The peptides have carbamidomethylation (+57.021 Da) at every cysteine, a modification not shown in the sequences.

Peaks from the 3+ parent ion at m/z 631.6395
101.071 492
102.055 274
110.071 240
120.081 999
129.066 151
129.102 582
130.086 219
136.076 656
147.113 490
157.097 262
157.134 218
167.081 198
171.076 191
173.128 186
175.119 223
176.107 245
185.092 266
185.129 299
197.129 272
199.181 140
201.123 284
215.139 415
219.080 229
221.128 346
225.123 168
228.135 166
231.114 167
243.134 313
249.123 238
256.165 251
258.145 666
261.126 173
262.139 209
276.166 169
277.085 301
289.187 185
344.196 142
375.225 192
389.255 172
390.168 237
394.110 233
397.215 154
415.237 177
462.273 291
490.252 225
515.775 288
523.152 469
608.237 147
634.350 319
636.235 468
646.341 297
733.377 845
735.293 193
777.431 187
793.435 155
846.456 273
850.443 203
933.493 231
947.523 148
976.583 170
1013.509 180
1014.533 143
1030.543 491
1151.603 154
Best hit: DMM[+15.9949]ELVQPSISGVDLDK
Confidence: 0.65
Competing matches: DM[+15.9949]MELVQPSISGVDLDK (prob. 0.30)
Fragment assignments under the best match:
101.071 492 "imm(Q)"
102.055 274 "imm(E)"
110.071 240 "?"
120.081 999 "?"
129.066 151 "?"
129.102 582 "y(1)-H2O+"
130.086 219 "y(1)-NH3+"
136.076 656 "?"
147.113 490 "y(1)+"
157.097 262 "?"
157.134 218 "?"
167.081 198 "?"
171.076 191 "?"
173.128 186 "?"
175.119 223 "?"
176.107 245 "?"
185.092 266 "?"
185.129 299 "?"
197.129 272 "?"
199.181 140 "?"
201.123 284 "?"
215.139 415 "?"
219.080 229 "a(2)+"
221.128 346 "?"
225.123 168 "?"
228.135 166 "?"
231.114 167 "?"
243.134 313 "?"
249.123 238 "?"
256.165 251 "?"
258.145 666 "internal ISG"
261.126 173 "?"
262.139 209 "y(2)+"
276.166 169 "?"
277.085 301 "?"
289.187 185 "?"
344.196 142 "?"
375.225 192 "y(3)+"
389.255 172 "?"
390.168 237 "internal M[+15.9949]EL"
394.110 233 "b(3)+"
397.215 154 "?"
415.237 177 "?"
462.273 291 "?"
490.252 225 "y(4)+"
515.775 288 "y(10)++"
523.152 469 "b(4)+"
608.237 147 "?"
634.350 319 "?"
636.235 468 "b(5)+"
646.341 297 "y(6)+"
733.377 845 "y(7)+"
735.293 193 "?"
777.431 187 "?"
793.435 155 "?"
846.456 273 "y(8)+"
850.443 203 "?"
933.493 231 "y(9)+"
947.523 148 "?"
976.583 170 "?"
1013.509 180 "y(10)-NH3+"
1014.533 143 "?"
1030.543 491 "y(10)+"
1151.603 154 "?"

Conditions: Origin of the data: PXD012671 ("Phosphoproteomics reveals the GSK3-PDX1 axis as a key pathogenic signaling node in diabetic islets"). Species in the dataset: Homo sapiens and Mus musculus. Sample details: material: pancreatic islets. Enzyme: trypsin. Instrument = Q Exactive; fragmentation = HCD.